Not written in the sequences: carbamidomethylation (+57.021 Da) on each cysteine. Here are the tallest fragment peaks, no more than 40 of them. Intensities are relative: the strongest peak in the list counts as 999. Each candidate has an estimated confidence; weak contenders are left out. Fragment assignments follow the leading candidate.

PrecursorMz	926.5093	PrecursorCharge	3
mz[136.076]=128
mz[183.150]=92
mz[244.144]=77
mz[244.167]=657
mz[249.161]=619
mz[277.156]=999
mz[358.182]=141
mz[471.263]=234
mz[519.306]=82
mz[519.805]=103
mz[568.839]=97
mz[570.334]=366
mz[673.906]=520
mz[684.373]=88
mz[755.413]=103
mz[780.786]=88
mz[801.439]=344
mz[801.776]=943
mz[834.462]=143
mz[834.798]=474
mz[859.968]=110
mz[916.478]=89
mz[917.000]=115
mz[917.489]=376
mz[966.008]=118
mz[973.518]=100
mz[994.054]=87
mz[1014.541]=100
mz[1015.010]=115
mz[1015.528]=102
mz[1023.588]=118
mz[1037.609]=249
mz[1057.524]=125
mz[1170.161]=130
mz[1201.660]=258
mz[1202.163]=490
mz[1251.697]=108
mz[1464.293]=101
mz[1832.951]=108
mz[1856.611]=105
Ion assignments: 244.167 is y2, 1037.609 is y9, 519.306 is y9²⁺, 568.839 is y10²⁺, 673.906 is y12²⁺, 859.968 is y16²⁺, 1832.951 is y17, 917.000 is y17²⁺, 801.439 is y22³⁺, 834.462 is y23³⁺, 277.156 is b2, 1201.660 is b11, 1014.541 is y19-NH3²⁺, 249.161 is a2, 358.182 is int. PLM(ox), 471.263 is int. PLM(ox)L, 570.334 is int. PLM(ox)LV, 684.373 is int. PLM(ox)LVN, 136.076 is immonium Y, 519.805 is y9²⁺+i, 801.776 is y22³⁺+i
Candidate: IYVPLM(ox)LVNAADDPLVHESLLTIPK
ID confidence: good
Monoisotopic mass: 2776.5085 Da; Precursor error: -0.9 ppm; Bond coverage: 9 of 24; Measured neutral mass: 2776.506 Da; Order taken from the database: I1-Y2, P4-V8, P14-L15, H17-I23, P24-K25

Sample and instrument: Source species: Homo sapiens. The sample was digested using trypsin. These are HCD spectra.